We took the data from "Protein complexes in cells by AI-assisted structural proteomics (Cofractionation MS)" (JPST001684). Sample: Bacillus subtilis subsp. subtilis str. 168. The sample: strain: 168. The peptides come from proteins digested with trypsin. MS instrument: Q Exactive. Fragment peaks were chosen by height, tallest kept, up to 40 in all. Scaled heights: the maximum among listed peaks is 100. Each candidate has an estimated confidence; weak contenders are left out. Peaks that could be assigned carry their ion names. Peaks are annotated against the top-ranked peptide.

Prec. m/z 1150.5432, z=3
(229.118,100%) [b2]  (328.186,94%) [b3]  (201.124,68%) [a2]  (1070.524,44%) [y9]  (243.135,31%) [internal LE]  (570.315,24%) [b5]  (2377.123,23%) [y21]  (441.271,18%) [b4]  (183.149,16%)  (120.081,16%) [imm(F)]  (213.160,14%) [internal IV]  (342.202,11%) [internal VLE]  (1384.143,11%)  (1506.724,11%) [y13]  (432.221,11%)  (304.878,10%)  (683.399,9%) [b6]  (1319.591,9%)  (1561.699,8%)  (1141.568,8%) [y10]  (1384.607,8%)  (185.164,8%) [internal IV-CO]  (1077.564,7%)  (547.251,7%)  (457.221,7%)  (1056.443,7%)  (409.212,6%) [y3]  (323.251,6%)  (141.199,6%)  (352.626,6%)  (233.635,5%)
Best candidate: DIVLELEEMGFEIEASHHEVAPGQHEIDFK isolated at M+1
Conf.: 35%
Not ruled out: another sequence or form (65%)
Neutral mass: 3448.608 Da (M+1 peak)